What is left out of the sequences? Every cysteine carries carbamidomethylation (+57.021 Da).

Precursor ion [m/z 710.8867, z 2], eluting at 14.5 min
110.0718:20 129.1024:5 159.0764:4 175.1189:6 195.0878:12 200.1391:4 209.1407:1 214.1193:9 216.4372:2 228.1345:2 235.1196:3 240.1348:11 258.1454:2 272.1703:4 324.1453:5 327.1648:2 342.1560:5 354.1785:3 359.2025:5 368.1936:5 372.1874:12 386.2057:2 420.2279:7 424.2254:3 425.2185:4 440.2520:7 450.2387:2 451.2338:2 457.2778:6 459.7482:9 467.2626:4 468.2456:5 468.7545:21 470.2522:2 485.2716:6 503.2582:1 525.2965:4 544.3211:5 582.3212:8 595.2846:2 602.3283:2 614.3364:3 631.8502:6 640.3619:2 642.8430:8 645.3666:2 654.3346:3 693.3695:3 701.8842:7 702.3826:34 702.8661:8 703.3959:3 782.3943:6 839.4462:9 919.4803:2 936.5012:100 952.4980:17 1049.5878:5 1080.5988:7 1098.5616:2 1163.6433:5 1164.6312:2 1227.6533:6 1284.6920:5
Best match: GTVNLPHGTGKSPR - confident, 99%
Modifications: none; Elemental formula: C60H101N21O19; Bond coverage: 11 of 13; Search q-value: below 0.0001; Source protein: Large ribosomal subunit protein uL1 (rplA, Q0RRT5); Residues: 60-73; Organism: Frankia alni; Observed mass: 1419.759 Da
Assignments: 175.12 y1; 272.17 y2; 359.20 y3; 544.32 y5; 645.37 y6; 702.38 y7; 839.45 y8; 420.23 y8^2; 936.50 y9; 468.75 y9^2; 1049.59 y10; 525.30 y10^2; 631.85 y12^2; 159.08 b2; 258.15 b3; 372.19 b4; 485.27 b5; 582.32 b6; 919.48 y9-17; 459.75 y9-18^2; 240.13 b3-18; 354.18 b4-18; 467.26 b5-18; 468.25 b5-17; 457.28 a5; 701.88 precursor-18^2; 195.09 int HG; 200.14 int NL-28; 214.12 int VN; 228.13 int NL; 235.12 int PH; 110.07 imm H

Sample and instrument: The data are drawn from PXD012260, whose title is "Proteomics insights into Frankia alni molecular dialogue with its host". Sample from Frankia alni ACN14a. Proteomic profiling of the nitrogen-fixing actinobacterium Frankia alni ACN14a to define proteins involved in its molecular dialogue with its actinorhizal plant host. Proteins were proteolysed with trypsin. Instrument = Q Exactive.